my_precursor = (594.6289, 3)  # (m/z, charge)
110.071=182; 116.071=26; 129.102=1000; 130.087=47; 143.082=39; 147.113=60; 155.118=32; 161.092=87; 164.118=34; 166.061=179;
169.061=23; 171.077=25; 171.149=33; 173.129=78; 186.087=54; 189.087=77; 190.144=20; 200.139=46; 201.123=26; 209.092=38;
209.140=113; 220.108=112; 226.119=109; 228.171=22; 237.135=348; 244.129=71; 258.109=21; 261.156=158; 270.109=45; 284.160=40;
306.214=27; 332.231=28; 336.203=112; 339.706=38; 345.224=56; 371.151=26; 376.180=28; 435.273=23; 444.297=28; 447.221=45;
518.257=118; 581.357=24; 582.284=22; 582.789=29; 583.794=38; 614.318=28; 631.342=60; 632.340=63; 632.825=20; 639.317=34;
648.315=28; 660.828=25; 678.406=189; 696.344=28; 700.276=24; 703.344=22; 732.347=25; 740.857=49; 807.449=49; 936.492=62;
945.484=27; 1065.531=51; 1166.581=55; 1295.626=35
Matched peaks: 345.224 = y3 +RVA, 444.297 = y4 +V, 581.357 = y5 +H, 678.406 = y6 +P, 339.706 = y6++, 807.449 = y7 +E, 936.492 = y8 +E, 1065.531 = y9 +E, 1166.581 = y10 +T, 583.794 = y10++, 1295.626 = y11 +E, 648.315 = y11++, 740.857 = y13++ +GQ, 189.087 = b2 +TS, 639.317 = y11-H2O++, 703.344 = y12-H2O++, 732.347 = y13-NH3++, 171.077 = b2-H2O, 284.160 = b3-H2O, 161.092 = a2, 110.071 = H immonium
Top hit: TSLGQETEEEPHVRVA (confidence 99%)
Cleavages seen: 11 of 15; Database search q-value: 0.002; From protein: Solute carrier family 35 member F1 (SLC35F1, Q5T1Q4); Location: 393-408; Protein's organism: Homo sapiens; Precursor neutral mass: 1780.865 Da

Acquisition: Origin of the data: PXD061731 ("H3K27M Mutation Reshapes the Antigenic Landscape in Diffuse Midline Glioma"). The specimen is from Homo sapiens. Sample details: strain: BT245; material: cells; genotype: H3K27M knockout (mutant H3F3A allele disrupted); health: diffuse midline glioma, H3K27-altered; treatment: untreated; medium: tumour stem medium; extract: HLA class I immunoprecipitation (W6/32). The workflow contained no protease digestion step. Spectra were recorded on Orbitrap Exploris 480 using HCD fragmentation.